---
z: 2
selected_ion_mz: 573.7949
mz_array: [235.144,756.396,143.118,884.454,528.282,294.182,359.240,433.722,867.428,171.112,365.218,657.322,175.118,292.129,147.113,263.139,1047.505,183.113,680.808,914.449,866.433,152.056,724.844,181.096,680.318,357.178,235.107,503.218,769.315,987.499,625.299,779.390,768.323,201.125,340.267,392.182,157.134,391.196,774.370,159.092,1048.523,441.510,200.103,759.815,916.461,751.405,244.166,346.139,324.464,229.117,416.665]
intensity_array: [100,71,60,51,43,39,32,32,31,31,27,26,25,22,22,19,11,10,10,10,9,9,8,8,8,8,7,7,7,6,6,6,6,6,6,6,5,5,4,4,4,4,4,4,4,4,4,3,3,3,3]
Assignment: VYQVEYAFK (prob. 99%)
Modifications: none
Precursor error: -0.4 ppm
Matched intensity: 64%
Cleavages seen: 8 of 8
Protein match: Proteasome subunit alpha type-6 (pas-1, O17586)
Position in protein: 22-30
Taxon: Caenorhabditis elegans
Order not fixed by the main ion series: none
Ions assigned: 147.11 is y1+, 294.18 is y2+, 365.22 is y3+, 528.28 is y4+, 657.32 is y5+, 756.40 is y6+, 884.45 is y7+, 1047.51 is y8+, 263.14 is b2+, 391.20 is b3+, 866.43 is y7-H2O+, 867.43 is y7-NH3+, 433.72 is y7-H2O++, 235.14 is a2+, 201.13 is internal VE-CO, 229.12 is internal VE, 235.11 is internal YA, 292.13 is internal YQ, 357.18 is internal QVE, 392.18 is internal VEY

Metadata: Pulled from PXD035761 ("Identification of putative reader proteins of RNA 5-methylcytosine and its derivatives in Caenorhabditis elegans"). The specimen is from Caenorhabditis elegans. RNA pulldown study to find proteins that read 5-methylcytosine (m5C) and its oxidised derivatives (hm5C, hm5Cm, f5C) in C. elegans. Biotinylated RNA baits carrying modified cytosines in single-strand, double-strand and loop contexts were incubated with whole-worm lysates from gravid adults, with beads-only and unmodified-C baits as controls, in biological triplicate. enzyme=trypsin. Instrument: Q Exactive. The peak lists were processed by MaxQuant, which moves fragments of known charge to their 1+ m/z.